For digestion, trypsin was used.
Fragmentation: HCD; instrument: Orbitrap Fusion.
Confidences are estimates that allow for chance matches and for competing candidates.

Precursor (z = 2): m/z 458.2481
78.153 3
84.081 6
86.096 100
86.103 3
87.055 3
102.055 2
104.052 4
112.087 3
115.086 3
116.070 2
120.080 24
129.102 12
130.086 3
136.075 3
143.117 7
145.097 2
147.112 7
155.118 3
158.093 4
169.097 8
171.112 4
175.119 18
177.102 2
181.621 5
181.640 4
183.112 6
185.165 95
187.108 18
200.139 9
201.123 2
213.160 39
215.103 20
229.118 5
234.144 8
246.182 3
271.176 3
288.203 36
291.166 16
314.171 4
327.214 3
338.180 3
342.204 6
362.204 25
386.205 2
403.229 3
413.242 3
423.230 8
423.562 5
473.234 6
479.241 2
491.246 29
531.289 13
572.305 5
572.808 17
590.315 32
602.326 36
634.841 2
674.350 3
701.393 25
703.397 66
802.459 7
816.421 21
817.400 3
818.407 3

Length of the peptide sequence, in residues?
Its length is 8 residues.

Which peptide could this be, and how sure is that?
VDVAQDLR, probability 0.99

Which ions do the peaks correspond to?
immonium L/I 86.10, y2 288.20, y5 602.33, y6 701.39, y7 816.42, b2 215.10, y1 175.12, a2 187.11, y4 531.29, y1-NH3 158.09, b3 314.17, y3 403.23, immonium R-NH3 112.09, y2-NH3 271.18, y3-NH3 386.21

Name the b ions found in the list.
b2 and b3.

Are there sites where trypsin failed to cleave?
It has none.

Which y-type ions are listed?
y1, y2, y3, y4, y5, y6 and y7.